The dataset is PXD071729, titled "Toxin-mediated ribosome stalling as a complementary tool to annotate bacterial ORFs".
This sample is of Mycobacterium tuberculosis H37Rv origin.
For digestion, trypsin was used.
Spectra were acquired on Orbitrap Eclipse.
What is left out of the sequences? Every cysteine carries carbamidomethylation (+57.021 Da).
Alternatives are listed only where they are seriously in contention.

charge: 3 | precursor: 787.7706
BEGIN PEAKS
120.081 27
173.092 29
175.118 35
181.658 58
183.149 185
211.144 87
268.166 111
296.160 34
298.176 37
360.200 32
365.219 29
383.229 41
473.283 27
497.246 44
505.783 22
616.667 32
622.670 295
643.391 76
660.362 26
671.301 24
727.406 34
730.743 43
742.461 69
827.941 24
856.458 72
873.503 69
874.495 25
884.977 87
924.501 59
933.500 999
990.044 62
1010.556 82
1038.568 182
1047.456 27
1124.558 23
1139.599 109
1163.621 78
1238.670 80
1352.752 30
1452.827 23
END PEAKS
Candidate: ATLPLPGGTTTLVEHMVGILGQR
Posterior probability: 99%
Modifications: none
Calculated mass: 2360.2886 Da
Share of listed intensity explained: 74%
Backbone bonds with an ion: 16 of 22
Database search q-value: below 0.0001
Protein's organism: Mycobacterium tuberculosis
Order not shown by the fragments: A1-T2, G8-T11, G18-I19, G21-Q22
Peak identities:
| m/z | ion |
|---|---|
| 173.092 | b2 |
| 175.118 | y1 |
| 183.149 | int. LP-CO |
| 211.144 | int. LP |
| 268.166 | b3-H2O |
| 360.200 | y3 |
| 365.219 | b4-H2O |
| 383.229 | b4 |
| 473.283 | y4 |
| 505.783 | y9²⁺ |
| 643.391 | y6 |
| 742.461 | y7 |
| 856.458 | y16²⁺ |
| 873.503 | y8 |
| 884.977 | y17²⁺ |
| 924.501 | y18-H2O²⁺ |
| 933.500 | y18²⁺ |
| 990.044 | y19²⁺ |
| 1010.556 | b11 |
| 1038.568 | y20²⁺ |
| 1139.599 | y10 |
| 1238.670 | y11 |